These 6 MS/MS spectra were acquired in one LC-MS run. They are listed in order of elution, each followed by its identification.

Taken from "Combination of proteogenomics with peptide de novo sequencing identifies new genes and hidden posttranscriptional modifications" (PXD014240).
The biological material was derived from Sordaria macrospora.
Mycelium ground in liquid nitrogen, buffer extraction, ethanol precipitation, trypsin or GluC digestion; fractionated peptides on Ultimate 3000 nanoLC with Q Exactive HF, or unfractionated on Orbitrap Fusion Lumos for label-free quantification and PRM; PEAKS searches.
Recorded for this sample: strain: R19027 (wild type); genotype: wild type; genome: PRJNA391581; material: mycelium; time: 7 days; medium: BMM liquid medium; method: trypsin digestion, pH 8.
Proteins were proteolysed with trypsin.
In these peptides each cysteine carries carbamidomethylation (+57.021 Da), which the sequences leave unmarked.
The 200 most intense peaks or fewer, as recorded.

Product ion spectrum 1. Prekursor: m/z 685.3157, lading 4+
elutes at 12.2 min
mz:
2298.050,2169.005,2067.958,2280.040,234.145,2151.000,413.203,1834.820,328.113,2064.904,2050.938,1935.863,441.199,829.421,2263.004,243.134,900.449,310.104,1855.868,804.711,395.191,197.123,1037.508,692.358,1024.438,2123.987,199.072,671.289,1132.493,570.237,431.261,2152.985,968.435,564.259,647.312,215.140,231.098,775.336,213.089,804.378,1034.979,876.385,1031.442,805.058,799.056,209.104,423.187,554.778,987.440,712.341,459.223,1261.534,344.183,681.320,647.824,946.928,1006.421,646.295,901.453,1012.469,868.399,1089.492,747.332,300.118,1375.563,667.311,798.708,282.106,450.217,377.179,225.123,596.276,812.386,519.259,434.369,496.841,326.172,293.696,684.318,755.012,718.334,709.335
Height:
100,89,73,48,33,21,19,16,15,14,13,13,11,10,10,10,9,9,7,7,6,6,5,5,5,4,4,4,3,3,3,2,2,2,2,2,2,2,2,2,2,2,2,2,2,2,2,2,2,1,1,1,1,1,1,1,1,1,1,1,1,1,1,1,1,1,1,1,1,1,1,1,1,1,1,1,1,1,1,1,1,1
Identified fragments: 234.15 [y2 +SK] | 450.22 [y4 +TD] | 564.26 [y5 +N] | 692.36 [y6 +K] | 829.42 [y7 +H] | 900.45 [y8 +A] | 1037.51 [y9 +H] | 519.26 [y9++] | 554.78 [y10++ +A] | 647.31 [y12++ +GQ] | 1855.87 [y16] | 2067.96 [y18 +PD] | 2169.01 [y19 +T] | 2298.05 [y20 +E] | 804.38 [y21+++ +I] | 199.07 [b2 +(pyro)-QS] | 328.11 [b3 +E] | 441.20 [b4 +I] | 570.24 [b5 +E] | 671.29 [b6 +T] | 812.39 [y7-NH3] | 2050.94 [y18-NH3] | 2151.00 [y19-H2O] | 2280.04 [y20-H2O] | 310.10 [b3-H2O] | 423.19 [b4-H2O] | 300.12 [a3] | 413.20 [a4] | 209.10 [int AH] | 213.09 [int PD] | 215.14 [int EI-CO] | 225.12 [int EI-H2O] | 231.10 [int ET] | 243.13 [int EI] | 326.17 [int IET-H2O] | 344.18 [int IET] | 459.22 [int KNTD] | 646.30 [int PDRYN] | 775.34 [int PDRYNE] | 901.45 [y8 isotope]
Assignment: (pyro)-QSEIETPDRYNEGQAHAHKNTDSK, high, 99%
Chemical formula: C113H172N36O44
Explained intensity: 81%
From protein: Uncharacterized protein (SMACR_05766, A0A8S8ZQQ4)
Precursor neutral mass: 2737.234 Da

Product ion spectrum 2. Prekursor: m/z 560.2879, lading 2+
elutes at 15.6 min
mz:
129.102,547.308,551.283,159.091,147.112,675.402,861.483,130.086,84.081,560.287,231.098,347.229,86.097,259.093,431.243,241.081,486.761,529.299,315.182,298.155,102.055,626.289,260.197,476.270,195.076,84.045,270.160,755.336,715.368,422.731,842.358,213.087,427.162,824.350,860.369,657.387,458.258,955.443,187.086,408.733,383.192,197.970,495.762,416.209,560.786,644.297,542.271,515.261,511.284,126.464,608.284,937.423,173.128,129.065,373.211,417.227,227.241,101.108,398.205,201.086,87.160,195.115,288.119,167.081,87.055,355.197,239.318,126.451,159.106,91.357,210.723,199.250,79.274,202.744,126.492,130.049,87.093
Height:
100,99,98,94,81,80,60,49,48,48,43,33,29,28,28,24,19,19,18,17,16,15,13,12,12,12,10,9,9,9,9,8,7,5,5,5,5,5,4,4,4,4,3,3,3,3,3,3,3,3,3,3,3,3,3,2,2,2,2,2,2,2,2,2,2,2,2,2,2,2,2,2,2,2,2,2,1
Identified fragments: 147.11 [y1 +K] | 260.20 [y2 +L] | 347.23 [y3 +S] | 476.27 [y4 +E] | 547.31 [y5 +A] | 675.40 [y6 +K] | 861.48 [y7 +W] | 431.24 [y7++] | 495.76 [y8++ +E] | 259.09 [b2 +EE] | 644.30 [b5 +WKA] | 860.37 [b7 +ES] | 129.10 [y1-H2O] | 130.09 [y1-NH3] | 458.26 [y4-H2O] | 529.30 [y5-H2O] | 657.39 [y6-H2O] | 422.73 [y7-NH3++] | 486.76 [y8-H2O++] | 241.08 [b2-H2O] | 427.16 [b3-H2O] | 626.29 [b5-H2O] | 755.34 [b6-H2O] | 842.36 [b7-H2O] | 955.44 [b8-H2O] | 102.06 [a1] | 231.10 [a2] | 551.28 [p-H2O++] | 560.29 [p++] | 201.09 [int AE] | 288.12 [int AES] | 315.18 [int WK] | 515.26 [int EWKA] | 84.05 [imm E-H2O] | 84.08 [imm K-NH3] | 86.10 [imm L/I] | 101.11 [imm K] | 159.09 [imm W] | 560.79 [p++ isotope]
Assignment: EEWKAESLK, high, 99%
Chemical formula: C50H78N12O17
Explained intensity: 89%
From protein: Large ribosomal subunit protein uL18 C-terminal eukaryotes domain-containing protein (SMACR_05557, A0A8S8ZYM3)
Precursor neutral mass: 1118.561 Da

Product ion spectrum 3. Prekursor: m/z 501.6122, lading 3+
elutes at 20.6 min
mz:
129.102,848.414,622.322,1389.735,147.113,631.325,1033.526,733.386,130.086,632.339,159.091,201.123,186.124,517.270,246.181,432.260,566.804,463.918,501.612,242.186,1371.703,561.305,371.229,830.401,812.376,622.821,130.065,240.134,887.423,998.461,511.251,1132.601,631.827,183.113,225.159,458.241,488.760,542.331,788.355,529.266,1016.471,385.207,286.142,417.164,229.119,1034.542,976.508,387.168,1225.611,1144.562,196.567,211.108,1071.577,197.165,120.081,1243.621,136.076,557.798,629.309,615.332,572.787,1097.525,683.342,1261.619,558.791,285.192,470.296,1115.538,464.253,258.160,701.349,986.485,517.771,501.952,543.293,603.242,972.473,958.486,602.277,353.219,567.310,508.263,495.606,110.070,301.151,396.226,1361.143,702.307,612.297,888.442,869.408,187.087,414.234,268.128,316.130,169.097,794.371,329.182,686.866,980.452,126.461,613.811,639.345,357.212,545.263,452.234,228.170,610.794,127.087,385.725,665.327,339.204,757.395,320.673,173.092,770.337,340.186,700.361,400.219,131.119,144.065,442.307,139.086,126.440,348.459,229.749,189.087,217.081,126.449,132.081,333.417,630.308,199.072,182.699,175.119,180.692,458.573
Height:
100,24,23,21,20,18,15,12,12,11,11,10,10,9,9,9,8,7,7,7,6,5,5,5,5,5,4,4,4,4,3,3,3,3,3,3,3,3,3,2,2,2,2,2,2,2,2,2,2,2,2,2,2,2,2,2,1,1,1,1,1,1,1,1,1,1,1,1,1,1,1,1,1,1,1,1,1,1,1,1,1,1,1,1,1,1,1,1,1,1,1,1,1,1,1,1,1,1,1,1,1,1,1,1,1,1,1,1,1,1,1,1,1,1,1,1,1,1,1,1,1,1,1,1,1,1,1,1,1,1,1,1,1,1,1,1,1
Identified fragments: 147.11 [y1 +K] | 246.18 [y2 +V] | 432.26 [y3 +W] | 561.31 [y4 +E] | 632.34 [y5 +A] | 733.39 [y6 +T] | 848.41 [y7 +D] | 976.51 [y8 +K] | 488.76 [y8++] | 1033.53 [y9 +G] | 517.27 [y9++] | 1132.60 [y10 +V] | 566.80 [y10++] | 631.33 [y11++ +E] | 1389.74 [y12 +K] | 463.92 [y12+++] | 242.19 [b2 +LK] | 371.23 [b3 +E] | 470.30 [b4 +V] | 385.73 [b7++ +GKD] | 1071.58 [b10 +TAE] | 129.10 [y1-H2O] | 130.09 [y1-NH3] | 228.17 [y2-H2O] | 543.29 [y4-H2O] | 830.40 [y7-H2O] | 508.26 [y9-H2O++] | 557.80 [y10-H2O++] | 1243.62 [y11-H2O] | 622.32 [y11-H2O++] | 225.16 [b2-NH3] | 353.22 [b3-H2O] | 495.61 [p-H2O+++] | 501.61 [p+++] | 173.09 [int TA] | 186.12 [int GK] | 189.09 [int DT-CO] | 199.07 [int DT-H2O] | 201.12 [int EV-CO] | 211.11 [int EV-H2O] | 217.08 [int DT] | 229.12 [int EV] | 285.19 [int VGK] | 301.15 [int GKD] | 316.13 [int EW] | 339.20 [int KEV-H2O] | 357.21 [int KEV] | 387.17 [int AEW] | 400.22 [int VGKD] | 414.23 [int KEVG] | 417.16 [int DTAE] | 159.09 [imm W] | 464.25 [y12+++ isotope] | 517.77 [y9++ isotope] | 567.31 [y10++ isotope] | 622.82 [y11-H2O++ isotope] | 631.83 [y11++ isotope]
Assignment: LKEVGKDTAEWVK, high, 99%
Chemical formula: C68H111N17O21
Explained intensity: 79%
From protein: ABM domain-containing protein (SMACR_08212, A0A8S8ZF44)
Precursor neutral mass: 1501.815 Da

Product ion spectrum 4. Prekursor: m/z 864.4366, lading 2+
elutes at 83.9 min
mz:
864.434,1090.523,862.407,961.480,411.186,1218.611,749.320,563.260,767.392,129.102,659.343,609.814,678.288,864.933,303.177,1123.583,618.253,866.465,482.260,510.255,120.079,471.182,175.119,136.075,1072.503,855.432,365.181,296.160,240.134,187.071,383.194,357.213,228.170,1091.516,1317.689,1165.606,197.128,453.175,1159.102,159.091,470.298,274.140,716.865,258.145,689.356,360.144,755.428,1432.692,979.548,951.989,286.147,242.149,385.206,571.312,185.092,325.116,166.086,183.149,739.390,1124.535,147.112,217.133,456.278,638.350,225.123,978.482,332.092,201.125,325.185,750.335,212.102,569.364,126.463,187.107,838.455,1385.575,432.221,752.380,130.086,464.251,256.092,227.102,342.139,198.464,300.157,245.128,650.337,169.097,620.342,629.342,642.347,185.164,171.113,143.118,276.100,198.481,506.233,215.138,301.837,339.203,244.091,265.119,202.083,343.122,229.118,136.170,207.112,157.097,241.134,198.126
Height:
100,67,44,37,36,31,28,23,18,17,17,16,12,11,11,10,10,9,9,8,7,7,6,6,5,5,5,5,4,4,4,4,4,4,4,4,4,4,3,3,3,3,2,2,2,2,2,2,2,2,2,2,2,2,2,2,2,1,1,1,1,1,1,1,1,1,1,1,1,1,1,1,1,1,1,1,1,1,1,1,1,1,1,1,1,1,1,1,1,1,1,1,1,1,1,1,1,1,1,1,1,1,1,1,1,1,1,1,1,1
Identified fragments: 175.12 [y1 +R] | 303.18 [y2 +Q] | 432.22 [y3 +E] | 563.26 [y4 +M] | 678.29 [y5 +D] | 749.32 [y6 +A] | 862.41 [y7 +I] | 961.48 [y8 +V] | 1090.52 [y9 +E] | 1218.61 [y10 +K] | 609.81 [y10++] | 1317.69 [y11 +V] | 659.34 [y11++] | 1432.69 [y12 +D] | 716.87 [y12++] | 752.38 [y13++ +A] | 225.12 [b2 +(pyro)-QI] | 296.16 [b3 +A] | 411.19 [b4 +D] | 510.26 [b5 +V] | 638.35 [b6 +K] | 767.39 [b7 +E] | 866.47 [b8 +V] | 979.55 [b9 +I] | 1165.61 [b11 +AD] | 286.15 [y2-NH3] | 1072.50 [y9-H2O] | 650.34 [y11-H2O++] | 207.11 [b2-H2O] | 620.34 [b6-H2O] | 197.13 [a2] | 383.19 [a4] | 482.26 [a5] | 855.43 [p-H2O++] | 864.43 [p++] | 187.07 [int AD] | 201.13 [int EV-CO] | 228.17 [int VK] | 229.12 [int EV] | 240.13 [int KE-H2O] | 258.15 [int KE] | 300.16 [int IAD] | 339.20 [int VKE-H2O] | 357.21 [int VKE] | 470.30 [int KEVI] | 864.93 [p++ isotope]
Assignment: (pyro)-QIADVKEVIADMEQR, high, 99%
Chemical formula: C73H122N20O26S
Explained intensity: 80%
From protein: Tetratricopeptide SHNi-TPR domain-containing protein (SMACR_07816, A0A8S8ZRA2)
Precursor neutral mass: 1726.859 Da

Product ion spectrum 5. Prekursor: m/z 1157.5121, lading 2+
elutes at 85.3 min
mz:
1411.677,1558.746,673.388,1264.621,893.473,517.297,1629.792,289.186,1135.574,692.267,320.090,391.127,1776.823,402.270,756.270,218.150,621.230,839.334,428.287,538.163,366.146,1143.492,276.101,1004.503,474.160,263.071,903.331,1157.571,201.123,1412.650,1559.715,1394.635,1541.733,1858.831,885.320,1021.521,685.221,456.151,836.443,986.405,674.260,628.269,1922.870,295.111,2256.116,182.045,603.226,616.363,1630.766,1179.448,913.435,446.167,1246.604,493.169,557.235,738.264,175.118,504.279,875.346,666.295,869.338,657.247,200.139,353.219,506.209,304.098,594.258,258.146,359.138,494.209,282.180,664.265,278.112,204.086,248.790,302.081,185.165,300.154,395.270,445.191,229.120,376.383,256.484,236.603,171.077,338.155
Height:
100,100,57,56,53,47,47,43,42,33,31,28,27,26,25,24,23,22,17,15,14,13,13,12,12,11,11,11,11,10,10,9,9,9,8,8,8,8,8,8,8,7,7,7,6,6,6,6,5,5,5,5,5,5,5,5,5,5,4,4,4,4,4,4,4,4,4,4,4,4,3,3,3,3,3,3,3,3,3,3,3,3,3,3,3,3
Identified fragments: 218.15 [y2 +AK] | 289.19 [y3 +A] | 402.27 [y4 +I] | 517.30 [y5 +D] | 616.36 [y6 +V] | 673.39 [y7 +G] | 836.44 [y8 +Y] | 893.47 [y9 +G] | 1021.52 [y10 +Q] | 1135.57 [y11 +N] | 1264.62 [y12 +E] | 1411.68 [y13 +F] | 1558.75 [y14 +F] | 1629.79 [y15 +A] | 263.07 [b2 +DM(ox)] | 320.09 [b3 +G] | 391.13 [b4 +A] | 538.16 [b5 +M(ox)] | 685.22 [b6 +F] | 756.27 [b7 +A] | 903.33 [b8 +F] | 1179.45 [b10 +FE] | 200.14 [y2-H2O] | 201.12 [y2-NH3] | 1004.50 [y10-NH3] | 1246.60 [y12-H2O] | 1394.64 [y13-NH3] | 1541.73 [y14-NH3] | 302.08 [b3-H2O] | 621.23 [b6-CH4SO] | 692.27 [b7-CH4SO] | 738.26 [b7-H2O] | 839.33 [b8-CH4SO] | 885.32 [b8-H2O] | 986.41 [b9-CH4SO] | 875.35 [a8] | 229.12 [int DI] | 276.10 [int M(ox)GA] | 278.11 [int GYG] | 295.11 [int M(ox)F] | 300.15 [int DIA] | 366.15 [int AM(ox)F]
Assignment: DM(ox)GAM(ox)FAFFENQGYGVDIAAK, high, 99%
Chemical formula: C103H148N24O33S2
Explained intensity: 78%
From protein: NmrA-like domain-containing protein (SMACR_05656, A0A8S8ZG92)
Precursor neutral mass: 2313.010 Da

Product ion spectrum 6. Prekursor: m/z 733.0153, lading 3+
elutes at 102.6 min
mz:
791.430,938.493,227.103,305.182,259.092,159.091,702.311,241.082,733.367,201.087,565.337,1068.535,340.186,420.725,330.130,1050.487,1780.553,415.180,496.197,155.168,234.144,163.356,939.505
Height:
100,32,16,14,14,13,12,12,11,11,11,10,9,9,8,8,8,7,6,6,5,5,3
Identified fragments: 234.14 [y2 +SK] | 305.18 [y3 +A] | 565.34 [y5 +LF] | 791.43 [y7 +PE] | 938.49 [y8 +F] | 702.31 [b6] | 201.09 [int AE] | 227.10 [int PE] | 241.08 [int EE-H2O] | 259.09 [int EE] | 330.13 [int AEE] | 340.19 [int PEL] | 415.18 [int DAID] | 159.09 [imm W]
Assignment: WTDAIDVAEEEFPELFASK, fairly high, 90%
Chemical formula: C101H145N21O34
Explained intensity: 80%
From protein: NAD-dependent epimerase/dehydratase domain-containing protein (SMACR_07481, A0A8S8ZK86)
Precursor neutral mass: 2196.024 Da